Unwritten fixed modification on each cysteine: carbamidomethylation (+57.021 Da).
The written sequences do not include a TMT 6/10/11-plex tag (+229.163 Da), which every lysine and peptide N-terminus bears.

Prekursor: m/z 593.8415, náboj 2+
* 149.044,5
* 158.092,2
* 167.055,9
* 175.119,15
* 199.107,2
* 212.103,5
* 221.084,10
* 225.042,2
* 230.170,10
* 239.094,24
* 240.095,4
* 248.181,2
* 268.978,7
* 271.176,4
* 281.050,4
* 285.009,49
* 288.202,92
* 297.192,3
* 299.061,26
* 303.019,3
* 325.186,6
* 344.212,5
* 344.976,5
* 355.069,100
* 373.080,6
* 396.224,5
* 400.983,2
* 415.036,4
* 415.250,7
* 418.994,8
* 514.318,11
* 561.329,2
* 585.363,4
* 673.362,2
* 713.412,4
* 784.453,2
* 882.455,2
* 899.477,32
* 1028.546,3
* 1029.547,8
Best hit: NAVAQADIR (confident)
PTMs: only the fixed ones | Bond coverage: 7 of 8 | Order taken from the database: A4-Q5
Ion assignments: {"158.09": "y1-NH3", "175.12": "y1", "230.17": "intact tag", "271.18": "y2-NH3", "288.20": "y2", "344.21": "b1", "415.25": "b2", "514.32": "b3", "673.36": "y6", "713.41": "b5", "784.45": "b6", "882.46": "b7-NH3", "899.48": "b7"}

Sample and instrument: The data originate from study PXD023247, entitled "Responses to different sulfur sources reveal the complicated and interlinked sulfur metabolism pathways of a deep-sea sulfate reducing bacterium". Sample species: Oceanidesulfovibrio marinus. Recorded for this sample: run type: fraction series; strain: CS1; material: cells. Cleaved with trypsin. Run on Q Exactive Plus, fragmented with HCD.